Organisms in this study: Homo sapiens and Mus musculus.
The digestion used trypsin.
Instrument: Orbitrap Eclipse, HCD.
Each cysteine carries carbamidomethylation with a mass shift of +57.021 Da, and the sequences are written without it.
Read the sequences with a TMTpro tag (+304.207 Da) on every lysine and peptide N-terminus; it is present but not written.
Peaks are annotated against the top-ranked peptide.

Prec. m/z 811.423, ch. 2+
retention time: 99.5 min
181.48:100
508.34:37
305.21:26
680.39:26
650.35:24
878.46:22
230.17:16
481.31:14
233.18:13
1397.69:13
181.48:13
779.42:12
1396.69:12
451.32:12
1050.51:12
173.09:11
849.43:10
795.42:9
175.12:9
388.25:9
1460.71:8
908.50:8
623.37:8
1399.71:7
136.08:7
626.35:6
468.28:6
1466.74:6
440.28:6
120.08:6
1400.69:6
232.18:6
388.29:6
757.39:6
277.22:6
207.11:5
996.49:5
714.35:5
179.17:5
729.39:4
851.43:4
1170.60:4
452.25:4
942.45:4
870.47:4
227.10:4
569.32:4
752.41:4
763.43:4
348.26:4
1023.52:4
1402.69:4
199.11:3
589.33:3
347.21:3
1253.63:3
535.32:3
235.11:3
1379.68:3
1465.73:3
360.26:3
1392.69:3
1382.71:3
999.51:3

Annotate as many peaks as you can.
120.08 is imm(F), 305.21 is tag ion, 451.32 is y1, 452.25 is b1, 508.34 is y2, 535.32 is b2-64, 623.37 is y3, 650.35 is b3-64, 680.39 is y4, 714.35 is b3, 763.43 is b4-64, 779.42 is p-64^2, 795.42 is y5, 878.46 is b5-64, 908.50 is y6, 942.45 is b5, 1023.52 is y7, 1050.51 is b7-64, 1170.60 is y8

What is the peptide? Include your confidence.
M(+15.99)FDLN(+0.98)GDGK, 99%

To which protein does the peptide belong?
Calretinin (CALB2, P22676, Homo sapiens), residues 162 to 170; the same sequence is also encoded elsewhere (other genes: 1).

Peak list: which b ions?
b1, b3 and b5.

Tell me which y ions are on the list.
y1, y2, y3, y4, y5, y6, y7 and y8.

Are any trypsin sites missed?
Zero.